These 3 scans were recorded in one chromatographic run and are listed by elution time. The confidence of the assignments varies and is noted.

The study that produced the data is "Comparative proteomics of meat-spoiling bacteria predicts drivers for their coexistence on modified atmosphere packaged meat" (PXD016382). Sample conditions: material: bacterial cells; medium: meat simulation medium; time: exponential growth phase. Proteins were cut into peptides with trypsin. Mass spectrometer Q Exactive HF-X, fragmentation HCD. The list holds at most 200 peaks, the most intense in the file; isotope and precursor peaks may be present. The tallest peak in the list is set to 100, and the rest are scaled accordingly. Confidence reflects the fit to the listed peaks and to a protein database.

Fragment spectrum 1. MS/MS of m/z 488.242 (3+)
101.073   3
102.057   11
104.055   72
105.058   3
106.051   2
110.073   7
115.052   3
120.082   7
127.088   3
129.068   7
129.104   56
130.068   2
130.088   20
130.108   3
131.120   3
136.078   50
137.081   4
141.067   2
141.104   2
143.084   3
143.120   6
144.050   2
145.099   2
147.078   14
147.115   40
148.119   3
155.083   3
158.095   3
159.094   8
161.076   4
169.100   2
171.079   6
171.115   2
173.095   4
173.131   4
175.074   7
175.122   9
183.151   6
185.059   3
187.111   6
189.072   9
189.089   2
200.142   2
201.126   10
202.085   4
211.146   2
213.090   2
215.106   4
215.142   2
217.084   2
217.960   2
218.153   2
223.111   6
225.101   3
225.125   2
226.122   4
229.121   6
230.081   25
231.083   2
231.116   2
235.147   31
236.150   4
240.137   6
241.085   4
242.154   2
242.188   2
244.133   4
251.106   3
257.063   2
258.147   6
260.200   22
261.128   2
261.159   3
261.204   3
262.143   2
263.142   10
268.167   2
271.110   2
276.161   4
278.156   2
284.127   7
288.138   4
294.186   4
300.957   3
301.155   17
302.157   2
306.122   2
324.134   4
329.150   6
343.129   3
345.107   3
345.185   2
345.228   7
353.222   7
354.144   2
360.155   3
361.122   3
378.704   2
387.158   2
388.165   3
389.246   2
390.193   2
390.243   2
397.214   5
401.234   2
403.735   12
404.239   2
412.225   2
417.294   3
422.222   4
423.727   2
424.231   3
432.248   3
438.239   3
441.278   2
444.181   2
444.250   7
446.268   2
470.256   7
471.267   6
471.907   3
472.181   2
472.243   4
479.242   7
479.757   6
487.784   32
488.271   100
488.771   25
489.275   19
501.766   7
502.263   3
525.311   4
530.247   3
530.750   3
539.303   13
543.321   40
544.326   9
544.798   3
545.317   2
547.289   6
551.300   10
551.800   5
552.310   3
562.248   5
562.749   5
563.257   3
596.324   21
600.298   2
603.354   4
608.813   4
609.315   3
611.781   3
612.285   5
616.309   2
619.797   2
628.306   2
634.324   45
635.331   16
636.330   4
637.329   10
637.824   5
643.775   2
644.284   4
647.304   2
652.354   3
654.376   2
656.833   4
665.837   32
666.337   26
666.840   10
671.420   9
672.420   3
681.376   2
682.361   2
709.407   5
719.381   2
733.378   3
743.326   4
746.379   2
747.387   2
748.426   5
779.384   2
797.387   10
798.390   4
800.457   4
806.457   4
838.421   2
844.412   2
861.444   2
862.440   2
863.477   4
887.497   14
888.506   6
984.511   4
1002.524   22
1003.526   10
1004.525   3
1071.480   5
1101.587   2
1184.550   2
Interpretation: MGGDVDSEKPGEIK as its M+1 isotope (high, 99%)
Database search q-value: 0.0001; Protein: UDP-N-acetylglucosamine 1-carboxyvinyltransferase (murA, A0A9Q3SYM9); Position in protein: 343-356; Protein's organism: Leuconostoc gasicomitatum
Identified fragments: 102.057 -> E immonium, 104.055 -> M immonium, 105.058 -> M immonium 13C, 129.104 -> y1-H2O, 130.088 -> y1-NH3, 130.108 -> y1-H2O 13C, 147.115 -> y1, 148.119 -> y1 13C, 161.076 -> a2, 189.072 -> b2, 230.081 -> internal GGD, 231.083 -> internal GGD 13C, 242.188 -> y2-H2O, 260.200 -> y2, 261.204 -> y2 13C, 284.127 -> internal PGE, 329.150 -> internal GGDV, 361.122 -> b4, 387.158 -> internal GDVD, 389.246 -> y3, 397.214 -> internal PGEI, 412.225 -> internal EKPG, 444.250 -> y8++, 446.268 -> y4, 501.766 -> y9++, 525.311 -> y5-H2O, 543.321 -> y5, 544.326 -> y5 13C, 551.300 -> y10++, 551.800 -> y10++ 13C, 600.298 -> y11-NH3++, 608.813 -> y11++, 609.315 -> y11++ 13C, 637.329 -> y12++, 656.833 -> y13-H2O++, 665.837 -> y13++, 666.337 -> y13++ 13C, 666.840 -> y13++ 13C2, 671.420 -> y6, 672.420 -> y6 13C, 800.457 -> y7, 887.497 -> y8, 888.506 -> y8 13C, 984.511 -> y9-H2O, 1002.524 -> y9, 1003.526 -> y9 13C, 1004.525 -> y9 13C2, 1101.587 -> y10

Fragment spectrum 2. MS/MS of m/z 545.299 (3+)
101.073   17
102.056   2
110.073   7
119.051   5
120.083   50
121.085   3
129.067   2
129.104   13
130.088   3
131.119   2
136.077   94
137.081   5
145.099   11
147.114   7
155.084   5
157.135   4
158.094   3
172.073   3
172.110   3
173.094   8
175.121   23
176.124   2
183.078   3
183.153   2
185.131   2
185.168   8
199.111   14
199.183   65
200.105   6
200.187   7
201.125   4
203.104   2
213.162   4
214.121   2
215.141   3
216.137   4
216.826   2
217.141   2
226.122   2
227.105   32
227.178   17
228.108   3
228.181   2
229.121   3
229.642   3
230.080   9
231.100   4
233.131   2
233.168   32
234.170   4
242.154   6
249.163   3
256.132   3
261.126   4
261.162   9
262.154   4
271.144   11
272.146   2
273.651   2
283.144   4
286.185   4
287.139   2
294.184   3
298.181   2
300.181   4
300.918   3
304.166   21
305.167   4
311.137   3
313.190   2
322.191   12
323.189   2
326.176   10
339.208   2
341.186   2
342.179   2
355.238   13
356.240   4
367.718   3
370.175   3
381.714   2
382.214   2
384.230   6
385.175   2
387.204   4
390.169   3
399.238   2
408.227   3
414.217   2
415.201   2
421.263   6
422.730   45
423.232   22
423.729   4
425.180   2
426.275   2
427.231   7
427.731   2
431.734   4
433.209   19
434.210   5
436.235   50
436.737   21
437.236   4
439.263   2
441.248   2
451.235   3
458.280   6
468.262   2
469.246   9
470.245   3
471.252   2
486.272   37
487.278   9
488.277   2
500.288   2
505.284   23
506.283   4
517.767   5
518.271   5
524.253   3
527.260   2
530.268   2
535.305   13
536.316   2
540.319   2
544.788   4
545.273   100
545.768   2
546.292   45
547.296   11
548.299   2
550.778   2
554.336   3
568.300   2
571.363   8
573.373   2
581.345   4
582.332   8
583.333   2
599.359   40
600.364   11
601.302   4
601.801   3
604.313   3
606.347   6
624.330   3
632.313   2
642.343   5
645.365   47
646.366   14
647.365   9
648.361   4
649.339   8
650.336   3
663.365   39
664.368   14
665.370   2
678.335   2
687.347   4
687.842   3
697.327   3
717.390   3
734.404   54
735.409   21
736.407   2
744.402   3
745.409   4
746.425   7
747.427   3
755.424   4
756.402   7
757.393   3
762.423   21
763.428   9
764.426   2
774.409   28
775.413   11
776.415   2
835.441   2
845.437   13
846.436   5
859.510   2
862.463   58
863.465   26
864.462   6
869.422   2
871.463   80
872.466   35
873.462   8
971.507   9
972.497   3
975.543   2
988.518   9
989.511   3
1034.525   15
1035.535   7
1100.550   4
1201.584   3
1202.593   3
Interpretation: SKGNVIYPEVLEER as its M+1 isotope (high, 99%)
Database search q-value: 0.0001; Protein: Methionine--tRNA ligase (metG, A0A9Q3XSQ8); Position in protein: 345-358; Protein's organism: Leuconostoc gasicomitatum
Identified fragments: 102.056 -> E immonium, 136.077 -> Y immonium, 137.081 -> Y immonium 13C, 158.094 -> y1-NH3, 172.073 -> internal GN, 175.121 -> y1, 176.124 -> y1 13C, 185.168 -> internal VI-CO, 199.111 -> b2-NH3, 201.125 -> internal EV-CO, 213.162 -> internal VI, 214.121 -> internal NV, 216.137 -> b2, 227.105 -> internal PE, 228.108 -> internal PE 13C, 229.121 -> internal EV, 233.131 -> internal YP-CO, 256.132 -> b3-NH3, 261.126 -> internal YP, 271.144 -> internal GNV, 272.146 -> internal GNV 13C, 273.651 -> y4++, 287.139 -> y2-NH3, 300.181 -> b6++, 304.166 -> y2, 305.167 -> y2 13C, 323.189 -> y5++, 326.176 -> internal PEV, 370.175 -> b4-NH3, 381.714 -> b7++, 382.214 -> b7++ 13C, 384.230 -> internal GNVI, 387.204 -> b4, 390.169 -> internal YPE, 399.238 -> internal KGNV, 415.201 -> y3-H2O, 427.231 -> y7-H2O++, 427.731 -> y7-H2O++ 13C, 433.209 -> y3, 434.210 -> y3 13C, 436.235 -> y7++, 436.737 -> y7++ 13C, 437.236 -> y7++ 13C2, 439.263 -> internal PEVL, 458.280 -> a5, 468.262 -> b5-H2O, 469.246 -> b5-NH3, 470.245 -> b5-NH3 13C, 471.252 -> internal EVLE, 486.272 -> b5, 487.278 -> b5 13C, 517.767 -> y8++, 518.271 -> y8++ 13C, 571.363 -> a6, 581.345 -> b6-H2O, 582.332 -> b6-NH3, 583.333 -> b6-NH3 13C, 599.359 -> b6, 600.364 -> b6 13C, 645.365 -> y5, 646.366 -> y5 13C, 647.365 -> y5 13C2, 756.402 -> y6-H2O, 762.423 -> b7, 763.428 -> b7 13C, 764.426 -> b7 13C2, 774.409 -> y6, 775.413 -> y6 13C, 776.415 -> y6 13C2, 871.463 -> y7, 872.466 -> y7 13C, 873.462 -> y7 13C2, 988.518 -> b9, 1034.525 -> y8, 1035.535 -> y8 13C

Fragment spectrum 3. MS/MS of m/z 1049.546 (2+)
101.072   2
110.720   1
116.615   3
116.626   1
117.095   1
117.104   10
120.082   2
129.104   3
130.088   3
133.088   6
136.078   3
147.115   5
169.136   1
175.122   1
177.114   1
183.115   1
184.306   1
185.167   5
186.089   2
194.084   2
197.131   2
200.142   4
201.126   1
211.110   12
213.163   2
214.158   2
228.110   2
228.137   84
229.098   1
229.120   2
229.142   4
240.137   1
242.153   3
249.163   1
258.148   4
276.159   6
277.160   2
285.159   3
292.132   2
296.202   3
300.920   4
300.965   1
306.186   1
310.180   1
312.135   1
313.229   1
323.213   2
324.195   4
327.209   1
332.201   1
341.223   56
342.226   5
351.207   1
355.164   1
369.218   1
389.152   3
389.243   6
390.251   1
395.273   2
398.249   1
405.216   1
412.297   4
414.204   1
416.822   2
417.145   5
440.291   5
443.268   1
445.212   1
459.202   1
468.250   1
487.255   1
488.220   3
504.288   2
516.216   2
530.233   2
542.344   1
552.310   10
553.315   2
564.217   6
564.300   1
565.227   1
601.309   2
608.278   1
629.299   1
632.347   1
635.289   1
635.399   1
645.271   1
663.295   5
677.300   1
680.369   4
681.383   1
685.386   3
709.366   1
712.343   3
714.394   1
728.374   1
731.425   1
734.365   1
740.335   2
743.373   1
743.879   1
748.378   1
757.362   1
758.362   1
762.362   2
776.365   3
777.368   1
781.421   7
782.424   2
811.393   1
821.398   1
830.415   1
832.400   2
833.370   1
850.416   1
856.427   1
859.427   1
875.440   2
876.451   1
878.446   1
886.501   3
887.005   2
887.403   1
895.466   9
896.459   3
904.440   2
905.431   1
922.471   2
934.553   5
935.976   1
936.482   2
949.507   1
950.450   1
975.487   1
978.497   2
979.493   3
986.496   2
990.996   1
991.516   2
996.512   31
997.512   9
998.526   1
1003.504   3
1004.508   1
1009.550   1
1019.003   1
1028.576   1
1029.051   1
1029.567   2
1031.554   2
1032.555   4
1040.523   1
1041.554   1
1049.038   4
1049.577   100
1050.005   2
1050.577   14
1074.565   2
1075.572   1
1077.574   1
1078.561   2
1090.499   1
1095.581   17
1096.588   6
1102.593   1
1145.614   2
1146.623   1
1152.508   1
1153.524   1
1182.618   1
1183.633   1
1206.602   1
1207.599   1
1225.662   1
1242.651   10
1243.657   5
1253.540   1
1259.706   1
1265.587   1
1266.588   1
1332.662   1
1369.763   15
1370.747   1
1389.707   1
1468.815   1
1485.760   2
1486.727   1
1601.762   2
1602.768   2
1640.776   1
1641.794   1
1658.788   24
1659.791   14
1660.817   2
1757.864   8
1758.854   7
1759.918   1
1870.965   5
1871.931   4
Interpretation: VQLVGDD(-h2o)FFVTNTQYLEK (low, 45%) / VQLVGD(-h2o)DFFVTNTQYLEK (low, 40%)
Identified fragments for the leading candidate: 101.072 -> Q immonium, 120.082 -> F immonium, 129.104 -> y1-H2O, 130.088 -> y1-NH3, 136.078 -> Y immonium, 147.115 -> y1, 183.115 -> internal VT-H2O, 185.167 -> internal LV-CO, 200.142 -> a2, 201.126 -> internal VT, 211.110 -> b2-NH3, 213.163 -> internal LV, 214.158 -> internal QL-CO, 228.137 -> b2, 229.142 -> b2 13C, 242.153 -> internal QL, 249.163 -> internal YL-CO, 258.148 -> y2-H2O, 276.159 -> y2, 277.160 -> internal YL, 292.132 -> internal QY, 313.229 -> a3, 323.213 -> b3-H2O, 324.195 -> b3-NH3, 341.223 -> b3, 342.226 -> b3 13C, 389.243 -> y3, 405.216 -> internal QYL, 412.297 -> a4, 417.145 -> internal GDD(-h2o)F, 440.291 -> b4, 445.212 -> internal TNTQ, 552.310 -> y4, 553.315 -> y4 13C, 680.369 -> y5, 709.366 -> b7, 781.421 -> y6, 782.424 -> y6 13C, 856.427 -> b8, 895.466 -> y7, 935.976 -> y16++, 936.482 -> y16++ 13C, 978.497 -> y8-H2O, 979.493 -> y8-NH3, 990.996 -> y17-H2O++, 996.512 -> y8, 997.512 -> y8 13C, 1003.504 -> b9, 1004.508 -> b9 13C, 1077.574 -> y9-H2O, 1078.561 -> y9-NH3, 1095.581 -> y9, 1096.588 -> y9 13C, 1242.651 -> y10, 1243.657 -> y10 13C, 1486.727 -> y12, 1601.762 -> y13, 1602.768 -> y13 13C, 1640.776 -> y14-H2O, 1658.788 -> y14, 1659.791 -> y14 13C, 1757.864 -> y15, 1758.854 -> y15 13C